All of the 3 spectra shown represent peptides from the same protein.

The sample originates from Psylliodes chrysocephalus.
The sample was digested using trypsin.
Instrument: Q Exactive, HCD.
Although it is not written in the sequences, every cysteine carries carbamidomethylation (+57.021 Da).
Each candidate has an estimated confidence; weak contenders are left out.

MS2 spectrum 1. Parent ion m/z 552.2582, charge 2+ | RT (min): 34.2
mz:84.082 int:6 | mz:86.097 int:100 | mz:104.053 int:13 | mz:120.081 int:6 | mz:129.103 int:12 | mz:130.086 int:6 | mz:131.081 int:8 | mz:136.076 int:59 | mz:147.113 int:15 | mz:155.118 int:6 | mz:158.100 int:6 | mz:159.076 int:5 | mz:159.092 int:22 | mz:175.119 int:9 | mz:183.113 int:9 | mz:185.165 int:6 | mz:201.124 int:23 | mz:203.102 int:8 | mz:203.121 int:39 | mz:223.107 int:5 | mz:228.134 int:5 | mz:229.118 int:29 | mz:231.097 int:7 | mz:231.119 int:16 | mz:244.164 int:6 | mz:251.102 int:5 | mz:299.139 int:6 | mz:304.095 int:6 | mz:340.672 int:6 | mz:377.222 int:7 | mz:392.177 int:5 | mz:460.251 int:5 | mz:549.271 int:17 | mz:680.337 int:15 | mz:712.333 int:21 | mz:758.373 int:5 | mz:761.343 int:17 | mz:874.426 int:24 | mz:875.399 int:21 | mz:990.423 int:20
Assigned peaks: 147.113 = y1 +K, 377.222 = y3 +MV, 549.271 = y5 +GD, 712.333 = y6 +Y, 875.399 = y7 +Y, 990.423 = y8 +D, 229.118 = b2 +ID, 129.103 = y1-H2O, 130.086 = y1-NH3, 201.124 = a2, 304.095 = int GDM, 84.082 = Imm-K-NH3, 86.097 = Imm-L/I, 104.053 = Imm-M, 136.076 = Imm-Y
Call: IDYYGDMVK (99%)

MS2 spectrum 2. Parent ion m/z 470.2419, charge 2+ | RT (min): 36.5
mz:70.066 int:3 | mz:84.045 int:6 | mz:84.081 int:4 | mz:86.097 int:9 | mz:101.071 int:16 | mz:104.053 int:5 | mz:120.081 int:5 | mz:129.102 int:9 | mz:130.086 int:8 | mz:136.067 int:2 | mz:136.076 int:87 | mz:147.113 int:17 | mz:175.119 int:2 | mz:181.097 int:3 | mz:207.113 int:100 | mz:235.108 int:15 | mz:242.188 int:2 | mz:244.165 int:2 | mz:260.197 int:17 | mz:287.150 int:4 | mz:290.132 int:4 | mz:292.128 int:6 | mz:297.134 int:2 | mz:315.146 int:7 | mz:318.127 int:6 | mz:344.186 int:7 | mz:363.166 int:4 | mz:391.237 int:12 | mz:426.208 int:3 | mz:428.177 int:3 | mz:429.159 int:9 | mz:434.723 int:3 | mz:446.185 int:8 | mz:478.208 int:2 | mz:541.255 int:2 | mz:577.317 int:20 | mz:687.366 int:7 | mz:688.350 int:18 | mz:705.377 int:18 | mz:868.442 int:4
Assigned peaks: 147.113 = y1 +K, 260.197 = y2 +L, 391.237 = y3 +M, 577.317 = y4 +W, 705.377 = y5 +Q, 868.442 = y6 +Y, 434.723 = y6++, 235.108 = b2 +AY, 363.166 = b3 +Q, 129.102 = y1-H2O, 130.086 = y1-NH3, 242.188 = y2-H2O, 688.350 = y5-NH3, 426.208 = y6-NH3++, 207.113 = a2, 287.150 = int QW-CO, 290.132 = int WM-CO, 292.128 = int YQ, 315.146 = int QW, 318.127 = int WM, 446.185 = int QWM, 478.208 = int YQW, 84.045 = Imm-Q-NH3, 84.081 = Imm-K-NH3, 86.097 = Imm-L/I, 101.071 = Imm-Q, 104.053 = Imm-M, 136.076 = Imm-Y
Call: AYQWMLK (99%)

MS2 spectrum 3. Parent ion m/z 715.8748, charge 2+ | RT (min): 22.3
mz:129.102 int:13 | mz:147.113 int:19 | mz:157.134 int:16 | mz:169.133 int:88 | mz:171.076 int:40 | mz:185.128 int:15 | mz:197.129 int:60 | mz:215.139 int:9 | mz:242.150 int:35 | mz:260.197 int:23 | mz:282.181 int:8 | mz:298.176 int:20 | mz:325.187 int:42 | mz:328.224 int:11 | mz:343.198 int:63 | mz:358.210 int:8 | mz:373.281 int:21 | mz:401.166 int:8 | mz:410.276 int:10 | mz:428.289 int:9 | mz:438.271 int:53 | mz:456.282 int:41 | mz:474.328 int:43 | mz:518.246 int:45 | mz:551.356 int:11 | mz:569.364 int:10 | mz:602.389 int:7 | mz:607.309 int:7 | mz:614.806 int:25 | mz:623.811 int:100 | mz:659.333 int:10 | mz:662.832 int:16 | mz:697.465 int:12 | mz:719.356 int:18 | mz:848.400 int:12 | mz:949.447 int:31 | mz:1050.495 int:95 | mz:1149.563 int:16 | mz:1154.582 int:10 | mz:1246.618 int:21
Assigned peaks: 147.113 = y1 +K, 719.356 = y6, 848.400 = y7 +E, 949.447 = y8 +T, 1050.495 = y9 +T, 1149.563 = y10 +V, 1246.618 = y11 +P, 623.811 = y11++, 659.333 = y12++ +A, 185.128 = b2 +IA, 282.181 = b3 +P, 129.102 = y1-H2O, 343.198 = y3-NH3, 614.806 = y11-H2O++, 157.134 = a2, 169.133 = int PV-CO, 197.129 = int PV, 298.176 = int PVT
Call: IAPVTTETEENVK (99%)

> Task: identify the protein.
Digestive cysteine proteinase 1 (PSYICH_LOCUS10372, A0A9P0GGN1).

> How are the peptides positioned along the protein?
IDYYGDMVK (71-79), IAPVTTETEENVK (94-106), AYQWMLK (414-420).

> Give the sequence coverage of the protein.
Covered residues: 29/560 (5%).